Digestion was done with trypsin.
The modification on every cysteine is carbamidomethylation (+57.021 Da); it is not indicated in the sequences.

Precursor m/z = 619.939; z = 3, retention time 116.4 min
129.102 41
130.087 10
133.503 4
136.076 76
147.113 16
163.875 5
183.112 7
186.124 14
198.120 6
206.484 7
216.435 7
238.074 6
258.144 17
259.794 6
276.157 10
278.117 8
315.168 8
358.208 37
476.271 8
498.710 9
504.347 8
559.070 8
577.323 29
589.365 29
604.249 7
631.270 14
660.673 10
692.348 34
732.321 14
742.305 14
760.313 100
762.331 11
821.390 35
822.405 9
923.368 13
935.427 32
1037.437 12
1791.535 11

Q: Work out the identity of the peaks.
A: 147.113 y1; 276.157 y2; 476.271 y4; 577.323 y5; 692.348 y6; 821.390 y7; 935.427 y8; 631.270 b5; 760.313 b6; 923.368 b7; 1037.437 b8; 742.305 b12 2+; 129.102 y1-H2O; 130.087 y1-NH3; 258.144 y2-H2O; 732.321 a6; 278.117 int YN; 136.076 imm. Y

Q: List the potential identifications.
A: ERESEEYNQ[Deamidated]DTTVEK, 0.90; ERESEEYN[Deamidated]QDTTVEK, 0.05
Positional isomers that this scan does not fully resolve.

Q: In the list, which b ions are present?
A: b5, b6, b7, b8 and b12.

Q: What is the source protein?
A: Penicillin-binding protein activator LpoB (lpoB, A0AB37UYN0, Helicobacter pylori), residues 134 to 148 (other genes whose proteins hold it: 4).

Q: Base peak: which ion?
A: Identity of m/z 760.313: b6 - the first 6 residues (ERESEE), charge 1+.